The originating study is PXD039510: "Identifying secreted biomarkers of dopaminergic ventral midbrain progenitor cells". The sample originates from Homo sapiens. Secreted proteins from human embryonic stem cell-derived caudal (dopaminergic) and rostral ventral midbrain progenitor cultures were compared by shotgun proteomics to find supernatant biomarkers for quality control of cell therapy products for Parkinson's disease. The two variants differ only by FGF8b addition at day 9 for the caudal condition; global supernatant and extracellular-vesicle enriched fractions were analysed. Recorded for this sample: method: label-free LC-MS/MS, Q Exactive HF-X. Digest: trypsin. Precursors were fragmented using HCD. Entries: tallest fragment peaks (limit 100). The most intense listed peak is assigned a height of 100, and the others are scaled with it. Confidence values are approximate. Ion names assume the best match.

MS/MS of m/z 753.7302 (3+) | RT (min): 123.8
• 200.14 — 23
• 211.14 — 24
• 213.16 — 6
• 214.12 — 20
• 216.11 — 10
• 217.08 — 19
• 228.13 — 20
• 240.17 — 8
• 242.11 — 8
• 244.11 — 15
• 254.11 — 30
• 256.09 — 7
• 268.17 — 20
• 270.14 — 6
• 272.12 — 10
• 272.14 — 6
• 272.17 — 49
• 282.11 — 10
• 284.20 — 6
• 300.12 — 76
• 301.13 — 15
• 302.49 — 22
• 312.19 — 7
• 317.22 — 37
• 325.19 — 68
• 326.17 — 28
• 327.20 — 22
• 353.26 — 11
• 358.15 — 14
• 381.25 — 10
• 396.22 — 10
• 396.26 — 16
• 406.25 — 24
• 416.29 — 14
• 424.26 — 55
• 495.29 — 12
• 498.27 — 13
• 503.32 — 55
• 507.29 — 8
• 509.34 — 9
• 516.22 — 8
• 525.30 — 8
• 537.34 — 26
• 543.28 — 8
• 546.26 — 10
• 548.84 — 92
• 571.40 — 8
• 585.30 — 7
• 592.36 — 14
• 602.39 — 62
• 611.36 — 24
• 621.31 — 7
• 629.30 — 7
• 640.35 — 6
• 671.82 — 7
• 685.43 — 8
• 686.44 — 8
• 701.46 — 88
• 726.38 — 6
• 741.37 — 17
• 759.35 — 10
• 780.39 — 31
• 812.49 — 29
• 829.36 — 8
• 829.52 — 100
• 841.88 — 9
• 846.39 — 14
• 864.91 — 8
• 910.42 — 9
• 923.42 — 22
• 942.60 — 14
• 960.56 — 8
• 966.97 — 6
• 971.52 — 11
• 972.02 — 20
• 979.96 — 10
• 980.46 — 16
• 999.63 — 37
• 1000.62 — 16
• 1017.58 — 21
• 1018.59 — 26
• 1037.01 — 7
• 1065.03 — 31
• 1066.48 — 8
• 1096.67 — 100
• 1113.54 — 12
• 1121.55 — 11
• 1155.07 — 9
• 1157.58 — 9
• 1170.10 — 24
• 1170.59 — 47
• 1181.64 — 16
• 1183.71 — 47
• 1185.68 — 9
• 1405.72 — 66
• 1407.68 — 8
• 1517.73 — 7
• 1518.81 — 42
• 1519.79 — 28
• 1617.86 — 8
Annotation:
- 317.22: y(3)
- 416.29: y(4)
- 503.32: y(5)
- 602.39: y(6)
- 701.46: y(7)
- 829.52: y(8)
- 942.60: y(9)
- 999.63: y(10)
- 1096.67: y(11)
- 548.84: y(11)++
- 1183.71: y(12)
- 592.36: y(12)++
- 1405.72: y(13)
- 1518.81: y(14)
- 1617.86: y(15)
- 971.52: y(18)++
- 217.08: b(2)
- 741.37: b(7)
- 812.49: y(8)-NH3
- 406.25: y(8)-H2O++
- 300.12: b(3)-H2O
- 200.14: int(LN-CO)
- 211.14: int(PL)
- 213.16: int(VL)
- 214.12: int(NV)
- 228.13: int(LN)
- 242.11: int(SPG)
- 268.17: int(PGI)
- 312.19: int(TPL)
- 325.19: int(PLN)
- 327.20: int(LNV)
- 424.26: int(PLNV)
- 495.29: int(PGIQV)
- 537.34: int(PLNVL)
- 759.35: int(PLNVLC[+119.0041])
- 972.02: y(18)++ isotope
Hits:
  DTTPLNVLC[+119.0041]SPGIQVVSVGIK (confidence 90%)
Mods: cysteinylation on C9; Molecular formula: C97H167N25O32S2; Theoretical neutral mass: 2258.1650 Da; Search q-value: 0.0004; Source protein: Collagen alpha-1(VI) chain (COL6A1, P12109); Organism: Homo sapiens; Neutral mass: 2258.169 Da; Residues the ladder does not order: D1-T2, P4-N6, G19-K21